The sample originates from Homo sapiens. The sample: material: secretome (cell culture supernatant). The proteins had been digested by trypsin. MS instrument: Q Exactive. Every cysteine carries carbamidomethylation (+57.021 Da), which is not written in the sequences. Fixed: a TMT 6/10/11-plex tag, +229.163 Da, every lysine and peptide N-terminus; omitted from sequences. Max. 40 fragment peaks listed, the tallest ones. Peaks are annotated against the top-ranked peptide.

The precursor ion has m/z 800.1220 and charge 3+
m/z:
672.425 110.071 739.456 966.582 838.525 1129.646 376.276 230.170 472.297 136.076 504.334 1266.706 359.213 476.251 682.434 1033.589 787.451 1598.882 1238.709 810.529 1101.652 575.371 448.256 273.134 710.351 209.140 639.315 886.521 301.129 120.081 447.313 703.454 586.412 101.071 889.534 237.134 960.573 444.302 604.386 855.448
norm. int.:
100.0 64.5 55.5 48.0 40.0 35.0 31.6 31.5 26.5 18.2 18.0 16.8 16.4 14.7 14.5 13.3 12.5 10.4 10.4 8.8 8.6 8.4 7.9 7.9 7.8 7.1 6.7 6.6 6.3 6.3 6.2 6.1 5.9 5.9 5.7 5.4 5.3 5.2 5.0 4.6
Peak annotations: immonium Q (101.071), immonium H (110.071), immonium F (120.081), immonium Y (136.076), internal-HV-CO (209.140), whole tag (230.170), internal-HV (237.134), internal-YH-CO (273.134), internal-YH (301.129), b1 (359.213), y1 (376.276), a2 (444.302), y2 (447.313), b2 (472.297), y3 (504.334), y4 (575.371), y5 (672.425), b4 (682.434), b5 (739.456), y6 (787.451), a6 (810.529), b6 (838.525), y7 (886.521), b7 (966.582), y8 (1033.589), a8 (1101.652), b8 (1129.646), a9 (1238.709), b9 (1266.706)
Peptide candidates:
* ELPLGVQYHVFVDPAGAK	99%
Molecular formula: C107[13C]8H178N24[15N]2O29
Bond coverage: 16 of 17
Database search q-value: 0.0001